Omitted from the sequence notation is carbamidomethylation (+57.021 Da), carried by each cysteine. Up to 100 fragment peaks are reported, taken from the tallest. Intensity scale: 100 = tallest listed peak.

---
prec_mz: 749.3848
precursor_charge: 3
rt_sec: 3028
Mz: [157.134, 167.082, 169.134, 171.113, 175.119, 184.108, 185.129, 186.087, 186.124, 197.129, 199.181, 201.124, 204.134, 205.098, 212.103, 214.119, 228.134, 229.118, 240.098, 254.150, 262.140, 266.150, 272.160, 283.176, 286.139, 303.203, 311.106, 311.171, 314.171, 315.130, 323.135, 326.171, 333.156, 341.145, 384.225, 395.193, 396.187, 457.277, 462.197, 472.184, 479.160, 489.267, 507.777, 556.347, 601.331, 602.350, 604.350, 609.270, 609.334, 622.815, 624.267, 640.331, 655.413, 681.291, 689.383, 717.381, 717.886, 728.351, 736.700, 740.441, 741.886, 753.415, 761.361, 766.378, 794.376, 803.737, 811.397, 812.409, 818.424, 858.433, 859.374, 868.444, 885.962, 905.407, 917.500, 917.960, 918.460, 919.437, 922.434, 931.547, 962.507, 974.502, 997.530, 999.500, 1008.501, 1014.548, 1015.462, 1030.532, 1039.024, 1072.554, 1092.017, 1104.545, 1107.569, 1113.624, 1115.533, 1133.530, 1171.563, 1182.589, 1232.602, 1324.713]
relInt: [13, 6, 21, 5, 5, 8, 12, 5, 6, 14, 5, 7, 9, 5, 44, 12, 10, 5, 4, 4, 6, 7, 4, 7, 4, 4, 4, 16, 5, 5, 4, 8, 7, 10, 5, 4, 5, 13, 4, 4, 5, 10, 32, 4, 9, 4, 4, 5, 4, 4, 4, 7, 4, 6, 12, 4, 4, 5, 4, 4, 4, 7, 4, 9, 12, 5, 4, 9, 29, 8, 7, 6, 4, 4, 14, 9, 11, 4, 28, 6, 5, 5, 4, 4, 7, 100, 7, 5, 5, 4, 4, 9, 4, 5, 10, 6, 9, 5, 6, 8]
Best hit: ALEYM[Oxidation]GLQPNVPVESINIDK - very strong
PTMs: oxidation on M5
Formula: C99H160N24O33S
Calculated mass: 2245.1300 Da
Share of listed intensity explained: 43%
Cleavages seen: 14 of 19
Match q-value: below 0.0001
Taxon: Cupriavidus necator
Measured neutral mass: 2245.133 Da
Fragment matches:
- 157.13: a(2)
- 185.13: b(2)
- 262.14: y(2)
- 311.17: int(PNV)
- 314.17: b(3)
- 326.17: int(PVE)
- 489.27: y(4)
- 507.78: y(9)^2
- 602.35: y(5)
- 624.27: b(5)
- 640.33: int(PVESIN)
- 681.29: b(6)
- 689.38: y(6)
- 717.89: y(13)-18^2
- 766.38: a(7)
- 794.38: b(7)
- 818.42: y(7)
- 858.43: b(8)-64
- 905.41: b(8)-17
- 917.50: y(8)
- 922.43: b(8)
- 1014.55: y(9)
- 1113.62: y(10)
- 1133.53: b(10)
- 1232.60: b(11)
- 1324.71: y(12)

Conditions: The biological source of the sample is Cupriavidus necator H16. Conditions of this sample: strain: H16 (DSM 428); genome: GCA_000009285.2; material: whole cells; setting: chemostat steady state; medium: minimal medium, ammonium limitation (fructose carbon source); dilution rate: 0.25 per hour. Digestion: trypsin. Peptides were fragmented with HCD and the spectra were recorded on Q Exactive HF.